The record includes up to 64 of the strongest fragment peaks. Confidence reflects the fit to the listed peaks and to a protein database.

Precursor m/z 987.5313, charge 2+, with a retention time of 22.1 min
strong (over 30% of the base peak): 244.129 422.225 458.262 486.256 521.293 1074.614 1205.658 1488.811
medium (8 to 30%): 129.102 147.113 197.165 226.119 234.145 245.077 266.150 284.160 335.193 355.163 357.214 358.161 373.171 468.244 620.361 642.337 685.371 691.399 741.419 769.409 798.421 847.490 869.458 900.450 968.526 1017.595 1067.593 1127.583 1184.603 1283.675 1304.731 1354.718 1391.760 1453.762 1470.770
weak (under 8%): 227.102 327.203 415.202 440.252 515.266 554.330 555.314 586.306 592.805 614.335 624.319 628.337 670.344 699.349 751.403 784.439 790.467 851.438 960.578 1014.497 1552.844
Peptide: KDELPSVMGGLGVAVVSTSK (confidence 0.99)
Chemical formula: C85H148N22O29S; Calculated mass: 1973.0503 Da; Precursor error: -1.2 ppm; Cleavages seen: 18 of 19; Precursor neutral mass: 1973.048 Da; Order not fixed by the main ion series: K1-D2
Explained peaks: 129.10 [y1-H2O], 147.11 [y1], 226.12 [b2-H2O], 227.10 [b2-NH3], 234.15 [y2], 244.13 [b2], 245.08 [internal DE], 266.15 [internal PSV-H2O], 284.16 [internal PSV], 327.20 [internal GLGV], 335.19 [y3], 355.16 [b3-H2O], 357.21 [internal AVVS], 358.16 [internal DEL], 373.17 [b3], 415.20 [internal PSVM], 422.23 [y4], 458.26 [a4], 468.24 [b4-H2O], 486.26 [b4], 521.29 [y5], 592.81 [b12(2+)], 620.36 [y6], 642.34 [b13(2+)], 670.34 [b6], 691.40 [y7], 741.42 [a7], 751.40 [b7-H2O], 769.41 [b7], 790.47 [y8], 847.49 [y9], 900.45 [b8], 960.58 [y10], 1014.50 [b10], 1017.60 [y11], 1074.61 [y12], 1127.58 [b11], 1184.60 [b12], 1205.66 [y13], 1283.68 [b13], 1304.73 [y14], 1391.76 [y15], 1453.76 [b15], 1488.81 [y16], 1552.84 [b16]

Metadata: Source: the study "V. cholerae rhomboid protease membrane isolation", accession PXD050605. The sample material stems from Vibrio cholerae O1 biovar El Tor str. N16961. Digestion: trypsin. The mass spectrometer used for acquisition was Orbitrap Fusion Lumos.